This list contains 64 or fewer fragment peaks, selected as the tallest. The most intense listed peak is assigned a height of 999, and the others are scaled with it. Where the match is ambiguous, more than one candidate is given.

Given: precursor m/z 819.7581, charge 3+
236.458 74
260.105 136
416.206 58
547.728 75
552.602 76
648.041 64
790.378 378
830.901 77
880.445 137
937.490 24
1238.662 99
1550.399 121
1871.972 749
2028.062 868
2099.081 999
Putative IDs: {"AGMVAGVIVNRTQQEIPNAETMK": "60%"}
Neutral mass: 2456.252 Da
Fragment matches:
b3	260.11
y7	790.38
y16	1871.97
y18	2028.06
y19	2099.08

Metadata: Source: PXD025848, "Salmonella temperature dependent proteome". The material is from Salmonella enterica subsp. enterica serovar Typhimurium str. 14028S. Sample details: strain: 14028s (NCTC 12023); genotype: wild type; material: whole cell lysate; treatment: growth temperature 20 °C; medium: LB medium. Digestion of the proteins employed trypsin. The spectra were recorded on Q Exactive.